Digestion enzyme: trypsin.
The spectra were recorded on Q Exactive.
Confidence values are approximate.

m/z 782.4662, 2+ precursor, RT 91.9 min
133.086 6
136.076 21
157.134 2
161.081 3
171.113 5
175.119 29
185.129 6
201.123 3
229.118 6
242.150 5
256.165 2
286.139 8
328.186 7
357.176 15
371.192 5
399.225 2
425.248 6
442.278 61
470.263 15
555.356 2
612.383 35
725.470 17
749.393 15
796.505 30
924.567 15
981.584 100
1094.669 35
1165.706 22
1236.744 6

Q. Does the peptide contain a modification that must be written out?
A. No, nothing to report.

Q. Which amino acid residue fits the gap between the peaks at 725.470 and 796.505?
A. That is a gap of 71.035, so it matches alanine (A) (residue mass 71.037).

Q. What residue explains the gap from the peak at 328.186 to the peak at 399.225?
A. They sit 71.039 apart, and that matches alanine (A) (residue mass 71.037).

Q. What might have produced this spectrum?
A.
- LDVAALGQALGIPAVR (prob. 0.99)

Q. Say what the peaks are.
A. [(157.134, "int. AL-28"), (171.113, "int. VA"), (175.119, "y_1"), (185.129, "int. AL"), (201.123, "a_2"), (229.118, "b_2"), (242.150, "int. VAA"), (256.165, "int. AAL"), (286.139, "int. DVA"), (328.186, "b_3"), (357.176, "int. DVAA"), (399.225, "b_4"), (425.248, "y_4-17"), (442.278, "y_4"), (470.263, "b_5"), (612.383, "y_6"), (725.470, "y_7"), (796.505, "y_8"), (924.567, "y_9"), (981.584, "y_10"), (1094.669, "y_11"), (1165.706, "y_12"), (1236.744, "y_13")]

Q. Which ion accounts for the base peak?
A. The signal at m/z 981.584 is annotated y_10: the last 10 residues (GQALGIPAVR), charge 1+.